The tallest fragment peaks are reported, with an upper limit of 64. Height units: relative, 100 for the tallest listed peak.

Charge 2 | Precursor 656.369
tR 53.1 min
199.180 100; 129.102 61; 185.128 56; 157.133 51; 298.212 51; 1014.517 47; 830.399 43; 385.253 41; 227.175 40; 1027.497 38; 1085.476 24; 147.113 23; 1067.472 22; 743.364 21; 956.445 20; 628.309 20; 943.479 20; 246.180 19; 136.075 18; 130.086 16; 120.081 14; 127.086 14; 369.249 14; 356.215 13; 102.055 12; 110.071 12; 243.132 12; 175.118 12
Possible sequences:
  ALIAISNEDPLR, 0.99
Monoisotopic mass: 1310.7194 Da | Bond coverage: 7 of 11 | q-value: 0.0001 | Species: Saccharomyces cerevisiae | Measured neutral mass: 1310.723 Da | Order taken from the database: A1-L2, N7-D9, P10-L11
Assignments:
102.055 imm E
157.133 a(2)
175.118 y(1)
185.128 b(2)
199.180 int(LI-28)
227.175 int(LI)
298.212 b(3)
369.249 b(4)
385.253 y(3)
743.364 y(6)
830.399 y(7)
943.479 y(8)
1014.517 y(9)

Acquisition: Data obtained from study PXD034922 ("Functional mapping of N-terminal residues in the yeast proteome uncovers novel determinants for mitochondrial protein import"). Organism(s): Saccharomyces cerevisiae. Experimental condition: strain: BY4741; material: cells; genotype: NAT3-protein A tagged; treatment: bait Nat3p (NatB); extract: IgG affinity purification of translating ribosomes (sel-TRAP). Peptides were generated by digestion with trypsin. Fragmentation by HCD; spectra measured on Q Exactive.